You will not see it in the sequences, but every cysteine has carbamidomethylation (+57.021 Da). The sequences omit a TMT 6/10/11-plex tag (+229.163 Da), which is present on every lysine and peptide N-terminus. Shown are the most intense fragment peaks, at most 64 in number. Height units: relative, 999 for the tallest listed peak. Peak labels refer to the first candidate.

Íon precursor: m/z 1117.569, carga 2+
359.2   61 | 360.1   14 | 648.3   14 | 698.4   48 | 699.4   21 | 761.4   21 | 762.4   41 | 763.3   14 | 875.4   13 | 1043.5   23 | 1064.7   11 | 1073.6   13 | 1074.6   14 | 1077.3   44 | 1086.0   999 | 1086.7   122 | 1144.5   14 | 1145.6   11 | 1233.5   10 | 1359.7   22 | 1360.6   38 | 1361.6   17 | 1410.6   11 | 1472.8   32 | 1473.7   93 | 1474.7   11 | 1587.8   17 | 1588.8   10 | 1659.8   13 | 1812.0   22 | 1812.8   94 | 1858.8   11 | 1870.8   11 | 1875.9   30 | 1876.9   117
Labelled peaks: y3 = 359.2, y3 isotope = 360.1, y6 = 648.3, y7 = 761.4, b5 = 762.4, b5 isotope = 763.3, b6 = 875.4, y13 = 1359.7, b11 = 1360.6, b11 isotope = 1361.6, y14 = 1472.8, b12 = 1473.7, b12 isotope = 1474.7, b16 = 1875.9
Interpretation: AM[Oxidation]QADISQAAQILSSDPSR
Estimated confidence: almost certain
Modifications: oxidation on M2
Elemental formula: C89[13C]4H157N26[15N]O34S
Backbone bonds with an ion: 6 of 18
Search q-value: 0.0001
Taxon: Homo sapiens
Observed mass: 2233.123 Da

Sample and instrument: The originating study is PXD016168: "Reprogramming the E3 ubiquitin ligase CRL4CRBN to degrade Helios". Organism: Homo sapiens. Sample conditions: run type: fraction series; strain: Jurkat; material: cells; health: T-cell acute lymphoblastic leukemia cell line; time: 4 hours; tmt channels: vehicle (DMSO) x3, ALV1 1 µM, ALV2 1 µM; fraction: 3. Digest: trypsin. How were the spectra acquired? On Orbitrap Fusion Lumos, using CID. Fragment masses are of low resolution, good to about 0.5 m/z.